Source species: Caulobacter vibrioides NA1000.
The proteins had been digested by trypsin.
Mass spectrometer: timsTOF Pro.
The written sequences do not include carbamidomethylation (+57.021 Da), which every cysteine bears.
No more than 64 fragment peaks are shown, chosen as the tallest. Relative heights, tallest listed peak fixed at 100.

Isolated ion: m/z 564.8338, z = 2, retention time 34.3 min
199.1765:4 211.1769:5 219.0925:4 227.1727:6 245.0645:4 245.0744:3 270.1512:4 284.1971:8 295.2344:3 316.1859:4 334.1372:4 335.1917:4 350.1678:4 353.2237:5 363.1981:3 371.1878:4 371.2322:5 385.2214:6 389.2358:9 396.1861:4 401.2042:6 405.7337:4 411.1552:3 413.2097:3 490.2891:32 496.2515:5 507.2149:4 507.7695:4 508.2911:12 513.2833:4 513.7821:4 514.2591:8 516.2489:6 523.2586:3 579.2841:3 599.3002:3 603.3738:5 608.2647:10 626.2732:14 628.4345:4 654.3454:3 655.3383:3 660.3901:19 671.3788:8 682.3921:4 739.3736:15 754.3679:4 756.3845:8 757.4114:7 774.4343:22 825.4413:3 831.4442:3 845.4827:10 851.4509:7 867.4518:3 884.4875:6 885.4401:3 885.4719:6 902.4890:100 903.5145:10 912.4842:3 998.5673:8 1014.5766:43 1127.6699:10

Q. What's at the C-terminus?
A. The residue is lysine (K).

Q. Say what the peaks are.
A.
- 389.2358: y3+ +EIK
- 490.2891: y4+ +T
- 603.3738: y5+ +L
- 660.3901: y6+ +G
- 774.4343: y7+ +N
- 845.4827: y8+ +A
- 902.4890: y9+ +G
- 508.2911: y10++ +L
- 227.1727: b2+ +IL
- 284.1971: b3+ +G
- 371.2322: y3-H2O+
- 757.4114: y7-NH3+
- 884.4875: y9-H2O+
- 885.4719: y9-NH3+
- 998.5673: y10-NH3+
- 851.4509: b9-H2O+
- 401.2042: int. GLTE

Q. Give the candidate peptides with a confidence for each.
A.
1. ILGANGLTEIK 99%